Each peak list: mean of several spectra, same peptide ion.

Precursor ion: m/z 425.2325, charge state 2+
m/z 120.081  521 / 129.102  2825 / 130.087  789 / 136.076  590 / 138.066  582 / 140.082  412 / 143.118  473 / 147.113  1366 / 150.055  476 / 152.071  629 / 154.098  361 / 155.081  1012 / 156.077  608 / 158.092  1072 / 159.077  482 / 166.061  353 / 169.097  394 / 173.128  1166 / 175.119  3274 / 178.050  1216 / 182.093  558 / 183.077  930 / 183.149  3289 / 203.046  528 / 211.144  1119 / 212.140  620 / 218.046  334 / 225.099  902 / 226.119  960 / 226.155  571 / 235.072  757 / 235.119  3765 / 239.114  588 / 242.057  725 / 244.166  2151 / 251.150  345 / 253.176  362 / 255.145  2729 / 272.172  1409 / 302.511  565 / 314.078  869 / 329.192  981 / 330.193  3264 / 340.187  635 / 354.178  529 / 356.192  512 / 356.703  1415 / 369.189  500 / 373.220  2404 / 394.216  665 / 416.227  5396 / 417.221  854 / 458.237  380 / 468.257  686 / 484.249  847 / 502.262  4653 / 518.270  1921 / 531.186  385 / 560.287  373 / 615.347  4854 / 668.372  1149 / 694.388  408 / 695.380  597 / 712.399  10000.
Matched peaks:
158.092,y1-NH3
175.119,y1
183.149,PL-CO internal
211.144,PL internal
235.119,b2
255.145,y2-NH3
272.172,y2
330.193,b3-H2O
340.187,PLE internal
356.192,y3-NH3
356.703,y6(2+)
373.220,y3
416.227,parent-H2O(2+)
484.249,y4-H2O
502.262,y4
560.287,b5-H2O
615.347,y5
694.388,y6-H2O
712.399,y6
Proposed sequence: HPLETPR - 99%
Mods: none
Molecular formula: C37H60N12O11
Calculated mass: 848.4505 Da
Explained intensity: 60%
Source protein: Pyruvate dehydrogenase E1 component (aceE, P0AFG8)
Residues: 779-785

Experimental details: The sample analysed here came from Escherichia coli. Fragmentation type: HCD.